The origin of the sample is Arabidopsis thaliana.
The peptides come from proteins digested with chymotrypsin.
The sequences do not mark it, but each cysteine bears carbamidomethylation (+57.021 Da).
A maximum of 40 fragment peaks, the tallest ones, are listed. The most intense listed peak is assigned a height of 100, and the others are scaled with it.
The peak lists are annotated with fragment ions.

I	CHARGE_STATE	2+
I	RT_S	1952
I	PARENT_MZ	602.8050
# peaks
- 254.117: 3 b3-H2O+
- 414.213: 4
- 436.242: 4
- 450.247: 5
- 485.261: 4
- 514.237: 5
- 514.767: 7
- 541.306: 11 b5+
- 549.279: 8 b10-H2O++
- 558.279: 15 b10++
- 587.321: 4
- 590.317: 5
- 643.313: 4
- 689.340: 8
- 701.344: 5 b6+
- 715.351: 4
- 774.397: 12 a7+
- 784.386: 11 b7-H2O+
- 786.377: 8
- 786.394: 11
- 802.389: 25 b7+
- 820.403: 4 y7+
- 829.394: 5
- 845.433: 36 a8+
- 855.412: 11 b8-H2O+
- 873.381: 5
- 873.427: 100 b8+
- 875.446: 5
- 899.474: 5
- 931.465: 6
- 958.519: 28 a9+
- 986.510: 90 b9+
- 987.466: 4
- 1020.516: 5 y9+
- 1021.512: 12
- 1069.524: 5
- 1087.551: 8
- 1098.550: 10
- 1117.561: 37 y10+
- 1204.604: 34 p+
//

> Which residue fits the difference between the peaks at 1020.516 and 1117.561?
The residue matching the gap of 97.045 is proline (P), residue mass 97.053.

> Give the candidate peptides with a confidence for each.
1. SPSLRCTALEA [99%]

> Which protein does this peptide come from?
Shaggy-related protein kinase zeta (ASK6, Q39010), residues 340 to 350 (other genes whose proteins hold it: 7).

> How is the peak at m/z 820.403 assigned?
The ion y7+ accounts for m/z 820.403: the last 7 residues (RCTALEA), charge 1+.